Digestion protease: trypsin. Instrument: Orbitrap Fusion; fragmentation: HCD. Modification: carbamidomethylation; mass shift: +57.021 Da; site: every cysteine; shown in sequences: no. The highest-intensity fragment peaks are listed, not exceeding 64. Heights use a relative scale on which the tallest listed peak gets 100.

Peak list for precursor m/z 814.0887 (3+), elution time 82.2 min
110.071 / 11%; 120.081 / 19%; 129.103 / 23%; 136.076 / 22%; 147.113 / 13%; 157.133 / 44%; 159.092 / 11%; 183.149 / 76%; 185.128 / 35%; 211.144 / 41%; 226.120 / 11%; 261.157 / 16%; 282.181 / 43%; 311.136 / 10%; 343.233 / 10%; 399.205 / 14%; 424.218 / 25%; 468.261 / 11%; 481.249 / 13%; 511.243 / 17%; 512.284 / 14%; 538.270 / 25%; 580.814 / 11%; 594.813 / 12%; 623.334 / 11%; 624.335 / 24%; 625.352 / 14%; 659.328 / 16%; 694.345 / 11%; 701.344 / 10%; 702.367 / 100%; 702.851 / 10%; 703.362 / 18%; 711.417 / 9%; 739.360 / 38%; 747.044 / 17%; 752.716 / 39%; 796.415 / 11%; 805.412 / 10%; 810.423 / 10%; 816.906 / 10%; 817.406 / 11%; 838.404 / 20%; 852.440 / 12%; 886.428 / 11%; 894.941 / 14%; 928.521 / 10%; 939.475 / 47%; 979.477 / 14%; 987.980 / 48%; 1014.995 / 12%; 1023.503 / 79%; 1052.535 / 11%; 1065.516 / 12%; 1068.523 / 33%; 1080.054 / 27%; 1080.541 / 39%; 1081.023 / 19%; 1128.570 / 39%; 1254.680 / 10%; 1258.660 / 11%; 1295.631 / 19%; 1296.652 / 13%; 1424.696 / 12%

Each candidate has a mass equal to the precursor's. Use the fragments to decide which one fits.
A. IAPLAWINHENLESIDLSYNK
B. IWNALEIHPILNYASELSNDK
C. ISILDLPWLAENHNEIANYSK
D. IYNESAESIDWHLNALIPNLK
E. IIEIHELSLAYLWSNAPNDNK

A

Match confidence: secure, 99%
Fragment ions:
- 147.113: y1
- 261.157: y2
- 424.218: y3
- 511.243: y4
- 624.335: y5
- 739.360: y6
- 852.440: y7
- 939.475: y8
- 1068.523: y9
- 1295.631: y11
- 1424.696: y12
- 838.404: y14(2+)
- 894.941: y15(2+)
- 987.980: y16(2+)
- 1023.503: y17(2+)
- 1080.054: y18(2+)
- 1128.570: y19(2+)
- 752.716: y19(3+)
- 185.128: b2
- 282.181: b3
- 129.103: y1-H2O
- 886.428: y15-NH3(2+)
- 979.477: y16-NH3(2+)
- 1014.995: y17-NH3(2+)
- 157.133: a2
- 183.149: int. PL-CO
- 211.144: int. PL
- 468.261: int. PLAW
- 110.071: immonium H
- 136.076: immonium Y
- 159.092: immonium W